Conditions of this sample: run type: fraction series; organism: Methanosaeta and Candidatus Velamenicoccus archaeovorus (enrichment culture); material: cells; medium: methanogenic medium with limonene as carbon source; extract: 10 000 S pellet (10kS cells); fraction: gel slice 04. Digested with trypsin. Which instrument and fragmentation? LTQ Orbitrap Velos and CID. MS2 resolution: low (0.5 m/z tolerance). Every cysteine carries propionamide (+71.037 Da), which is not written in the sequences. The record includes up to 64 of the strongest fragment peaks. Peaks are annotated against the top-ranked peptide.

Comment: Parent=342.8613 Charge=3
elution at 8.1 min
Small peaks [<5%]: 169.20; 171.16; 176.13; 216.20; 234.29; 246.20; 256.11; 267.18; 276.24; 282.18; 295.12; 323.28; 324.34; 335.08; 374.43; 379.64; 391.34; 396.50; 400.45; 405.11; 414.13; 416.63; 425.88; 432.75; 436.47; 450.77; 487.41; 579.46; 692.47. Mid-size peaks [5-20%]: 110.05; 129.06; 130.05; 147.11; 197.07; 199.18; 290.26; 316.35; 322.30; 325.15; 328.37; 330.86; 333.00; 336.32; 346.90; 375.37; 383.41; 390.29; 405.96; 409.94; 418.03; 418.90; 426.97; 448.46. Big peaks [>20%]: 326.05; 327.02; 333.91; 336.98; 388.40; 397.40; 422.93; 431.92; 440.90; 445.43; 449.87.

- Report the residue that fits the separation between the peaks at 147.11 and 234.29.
  The spacing comes out at 87.18. That corresponds to serine (S), residue mass 87.03.

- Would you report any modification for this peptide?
  Nope.

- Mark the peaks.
  y_1 +K at 147.11; y_2 +S at 234.29; y_8(2+) at 445.43; b_5(2+) at 290.26; b_6 +L at 692.47; b_7(2+) +T at 397.40; b_8(2+) +S at 440.90; y_1-H2O at 129.06; b_7-H2O(2+) at 388.40; b_8-H2O(2+) at 431.92; p-H2O(3+) at 336.98; immonium H at 110.05

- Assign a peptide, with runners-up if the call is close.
  HGRVELTSK
Assignment confidence: high

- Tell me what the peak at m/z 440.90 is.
  The ion b_8(2+) accounts for m/z 440.90: the first 8 residues (HGRVELTS), charge 2+.

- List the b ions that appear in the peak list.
  b5, b6, b7 and b8.

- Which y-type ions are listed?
  y1, y2 and y8.

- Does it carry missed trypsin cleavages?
  It contains 1, located after R3.